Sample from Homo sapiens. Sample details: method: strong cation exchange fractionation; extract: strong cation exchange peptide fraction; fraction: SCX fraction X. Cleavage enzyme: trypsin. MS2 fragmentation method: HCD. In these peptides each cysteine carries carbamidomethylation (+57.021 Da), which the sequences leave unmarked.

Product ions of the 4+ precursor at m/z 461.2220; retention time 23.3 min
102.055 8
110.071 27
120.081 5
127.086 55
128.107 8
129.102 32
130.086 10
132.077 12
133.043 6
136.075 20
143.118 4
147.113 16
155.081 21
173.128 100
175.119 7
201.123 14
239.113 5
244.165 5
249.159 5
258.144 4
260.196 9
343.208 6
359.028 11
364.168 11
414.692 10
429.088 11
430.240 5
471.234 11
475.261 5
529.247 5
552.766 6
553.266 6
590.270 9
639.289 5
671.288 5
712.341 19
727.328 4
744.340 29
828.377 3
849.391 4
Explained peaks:
| m/z | ion |
|---|---|
| 147.113 | y1 +K |
| 260.196 | y2 +L |
| 849.391 | y6 |
| 744.340 | y11++ |
| 201.123 | b2 +SI |
| 258.144 | b3 +G |
| 129.102 | y1-H2O |
| 130.086 | y1-NH3 |
| 712.341 | y11-CH4SO++ |
| 173.128 | a2 |
| 127.086 | internal GP-CO |
| 155.081 | internal GP |
| 639.289 | internal PEM[Oxidation]HK |
| 102.055 | immonium E |
| 110.071 | immonium H |
| 133.043 | immonium C(cam) |
| 136.075 | immonium Y |
Best match: SIGPPEM[Oxidation]HKYHCELK (very high)
Bond coverage: 6 of 14
Source protein: Structural maintenance of chromosomes protein 5 (SMC5, Q8IY18)
Observed mass: 1840.859 Da
Order taken from the database: S1-I2, P5-K9, Y10-E13